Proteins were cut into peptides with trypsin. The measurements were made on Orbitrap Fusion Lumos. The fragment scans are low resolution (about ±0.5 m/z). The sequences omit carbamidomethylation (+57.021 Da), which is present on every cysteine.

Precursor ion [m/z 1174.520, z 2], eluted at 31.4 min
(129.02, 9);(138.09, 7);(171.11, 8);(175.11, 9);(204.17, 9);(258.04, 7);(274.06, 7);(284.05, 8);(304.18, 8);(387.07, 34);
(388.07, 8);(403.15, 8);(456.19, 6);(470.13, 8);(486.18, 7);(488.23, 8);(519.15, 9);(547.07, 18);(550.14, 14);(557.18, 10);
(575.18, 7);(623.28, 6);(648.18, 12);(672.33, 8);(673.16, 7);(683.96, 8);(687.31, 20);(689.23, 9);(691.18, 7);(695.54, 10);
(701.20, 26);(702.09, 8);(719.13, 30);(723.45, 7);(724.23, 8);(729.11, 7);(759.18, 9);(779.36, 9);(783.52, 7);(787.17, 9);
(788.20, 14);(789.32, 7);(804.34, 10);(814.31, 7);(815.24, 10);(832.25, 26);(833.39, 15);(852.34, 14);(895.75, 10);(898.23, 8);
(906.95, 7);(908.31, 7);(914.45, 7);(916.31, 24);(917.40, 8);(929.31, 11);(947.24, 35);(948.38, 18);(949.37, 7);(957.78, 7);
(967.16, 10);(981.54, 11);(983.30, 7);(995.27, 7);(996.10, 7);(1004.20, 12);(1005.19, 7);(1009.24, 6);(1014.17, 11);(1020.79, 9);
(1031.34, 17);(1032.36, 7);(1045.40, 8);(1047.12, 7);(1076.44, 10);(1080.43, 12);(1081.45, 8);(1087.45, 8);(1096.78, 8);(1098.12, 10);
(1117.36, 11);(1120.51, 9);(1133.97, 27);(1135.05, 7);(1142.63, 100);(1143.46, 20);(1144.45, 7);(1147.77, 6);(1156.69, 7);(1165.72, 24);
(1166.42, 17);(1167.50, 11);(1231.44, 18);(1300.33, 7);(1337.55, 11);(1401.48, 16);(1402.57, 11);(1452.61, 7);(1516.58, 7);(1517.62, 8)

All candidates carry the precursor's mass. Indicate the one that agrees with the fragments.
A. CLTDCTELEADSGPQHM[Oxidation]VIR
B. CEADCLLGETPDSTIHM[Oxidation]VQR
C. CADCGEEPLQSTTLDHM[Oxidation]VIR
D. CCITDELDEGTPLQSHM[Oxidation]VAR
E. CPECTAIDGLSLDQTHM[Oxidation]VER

It's E: CPECTAIDGLSLDQTHM[Oxidation]VER. Matched fragment ions of the b and y series: 8 for A, 3 for B, 7 for C, 8 for D and 27 for E.

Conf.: 99%
Fragment assignments:
175.11	y(1) +R
304.18	y(2) +E
403.15	y(3) +V
550.14	y(4) +M[Oxidation]
687.31	y(5) +H
788.20	y(6) +T
916.31	y(7) +Q
1031.34	y(8) +D
1144.45	y(9) +L
1231.44	y(10) +S
1401.48	y(12) +GL
1516.58	y(13) +D
981.54	y(17)++
258.04	b(2) +CP
387.07	b(3) +E
547.07	b(4) +C
648.18	b(5) +T
719.13	b(6) +A
832.25	b(7) +I
947.24	b(8) +D
1004.20	b(9) +G
1117.36	b(10) +L
814.31	b(7)-H2O
929.31	b(8)-H2O
519.15	a(4)
691.18	a(6)
701.20	b(6)-H2O or y(12)++
815.24	y(14)++ or b(7)-NH3
388.07	b(3) isotope
789.32	y(6) isotope
833.39	b(7) isotope
917.40	y(7) isotope
948.38	b(8) isotope
1005.19	b(9) isotope
1032.36	y(8) isotope
1402.57	y(12) isotope
1517.62	y(13) isotope